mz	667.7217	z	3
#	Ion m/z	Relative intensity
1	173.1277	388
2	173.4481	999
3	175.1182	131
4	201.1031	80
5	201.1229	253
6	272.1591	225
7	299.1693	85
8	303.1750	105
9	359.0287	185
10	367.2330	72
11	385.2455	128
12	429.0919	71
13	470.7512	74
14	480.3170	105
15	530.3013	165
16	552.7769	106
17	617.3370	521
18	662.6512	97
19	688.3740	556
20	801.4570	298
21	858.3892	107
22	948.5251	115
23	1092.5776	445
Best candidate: TVALIGLGAIGSFLASNLQR
Certainty: almost certain, 99%
Lower-ranked matches: none in contention
Formula: C90H153N25O26
Explained intensity: 68%
Cleavages seen: 11 of 19
Protein: 2-dehydropantoate 2-reductase (CLOSTASPAR_05313, C0D7R6)
Protein positions: 6-25
Protein's organism: [Clostridium] asparagiforme
Precursor neutral mass: 2000.143 Da
Annotated peaks: a2 (173.1277); y1 (175.1182); b2 (201.1229); b3 (272.1591); int GLGA (299.1693); y2 (303.1750); b4-18 (367.2330); b4 (385.2455); b5-18 (480.3170); y4 (530.3013); y5 (617.3370); y6 (688.3740); y7 (801.4570); y8 (948.5251); y10 (1092.5776)

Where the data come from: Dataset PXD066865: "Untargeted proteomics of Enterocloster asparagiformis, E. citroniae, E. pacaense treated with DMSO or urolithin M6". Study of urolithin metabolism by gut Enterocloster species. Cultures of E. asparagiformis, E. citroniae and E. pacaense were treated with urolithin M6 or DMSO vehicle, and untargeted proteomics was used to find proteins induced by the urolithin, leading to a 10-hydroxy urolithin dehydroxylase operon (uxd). The sample: material: cell lysate; treatment: vehicle (DMSO); time: 4 h. Proteins were proteolysed with trypsin. For these measurements the instrument was Orbitrap Fusion.